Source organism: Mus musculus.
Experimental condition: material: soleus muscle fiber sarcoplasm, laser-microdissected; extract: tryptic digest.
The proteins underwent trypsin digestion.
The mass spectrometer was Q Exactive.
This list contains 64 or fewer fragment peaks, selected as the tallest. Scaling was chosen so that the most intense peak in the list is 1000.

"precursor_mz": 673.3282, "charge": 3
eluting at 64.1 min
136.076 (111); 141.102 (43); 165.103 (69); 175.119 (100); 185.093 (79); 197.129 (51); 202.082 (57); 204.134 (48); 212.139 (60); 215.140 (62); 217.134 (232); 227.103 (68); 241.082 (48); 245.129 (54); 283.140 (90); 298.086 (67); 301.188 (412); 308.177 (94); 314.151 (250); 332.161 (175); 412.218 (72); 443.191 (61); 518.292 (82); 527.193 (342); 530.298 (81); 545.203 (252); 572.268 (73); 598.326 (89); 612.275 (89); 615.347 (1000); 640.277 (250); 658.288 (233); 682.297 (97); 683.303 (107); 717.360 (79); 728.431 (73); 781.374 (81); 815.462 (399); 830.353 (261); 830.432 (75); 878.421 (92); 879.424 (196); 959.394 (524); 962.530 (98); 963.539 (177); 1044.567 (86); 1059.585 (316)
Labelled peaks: 615.35 -> y5 | 959.39 -> b8 | 815.46 -> y7 | 1059.59 -> y9 | 830.35 -> b7 | 314.15 -> int PFS-H2O | 217.13 -> int PF-CO | 879.42 -> y15-H2O²⁺ | 332.16 -> int PFS | 683.30 -> b6-H2O | 175.12 -> y1 | 962.53 -> y8 | 308.18 -> y5²⁺ | 598.33 -> y5-NH3 | 518.29 -> y4 | 530.30 -> y9²⁺ | 728.43 -> y6 | 572.27 -> b5 | 227.10 -> int EP | 215.14 -> int LT | 245.13 -> int PF | 197.13 -> int LT-H2O
ID: [Carbamidomethyl]-KGEAEEEEPFSLPLTER
P(correct): 35%
Other candidates: K[Carbamidomethyl]GEAEEEEPFSLPLTER, 10%; KGEAE[Carbamidomethyl]EEEPFSLPLTER, 10%; KGE[Carbamidomethyl]AEEEEPFSLPLTER, 10%
Observed mass: 2016.963 Da